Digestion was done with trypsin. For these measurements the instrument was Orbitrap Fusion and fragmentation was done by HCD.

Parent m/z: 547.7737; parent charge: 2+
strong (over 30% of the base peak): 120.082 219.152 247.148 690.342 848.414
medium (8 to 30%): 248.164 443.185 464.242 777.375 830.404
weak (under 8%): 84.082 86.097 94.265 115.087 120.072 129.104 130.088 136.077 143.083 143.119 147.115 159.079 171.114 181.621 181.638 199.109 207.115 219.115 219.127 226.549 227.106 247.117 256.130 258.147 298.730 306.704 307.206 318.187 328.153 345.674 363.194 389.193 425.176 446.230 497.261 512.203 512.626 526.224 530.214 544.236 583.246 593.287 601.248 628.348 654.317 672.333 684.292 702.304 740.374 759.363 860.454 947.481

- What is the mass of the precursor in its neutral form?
  It is 1093.533 Da, since (m/z − 1.00728) × 2 gives that value.

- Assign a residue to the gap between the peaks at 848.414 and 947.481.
  The residue mass of valine (V) is 99.068, which matches the gap of 99.067.

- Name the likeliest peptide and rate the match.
  * FVASPETDTK (0.90)

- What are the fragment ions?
  84.082	imm(K-NH3)
120.082	imm(F)
129.104	y1-H2O
130.088	y1-NH3
143.119	internal VA-CO
147.115	y1
159.079	internal AS
171.114	internal VA
199.109	internal PE-CO
219.152	a2
227.106	internal PE
247.148	b2
248.164	y2
258.147	internal VAS
318.187	b3
328.153	internal PET
345.674	y6^2
363.194	y3
389.193	y7^2
443.185	internal PETD
446.230	y4-H2O
464.242	y4
544.236	internal PETDT
593.287	y5
672.333	y6-H2O
690.342	y6
759.363	y7-H2O
777.375	y7
830.404	y8-H2O
848.414	y8
947.481	y9

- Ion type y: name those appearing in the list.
  y1, y2, y3, y4, y5, y6, y7, y8 and y9.

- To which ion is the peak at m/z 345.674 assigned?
  It is y6^2 at m/z 345.674: the last 6 residues (PETDTK), charge 2+.

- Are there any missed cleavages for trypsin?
  No site was missed.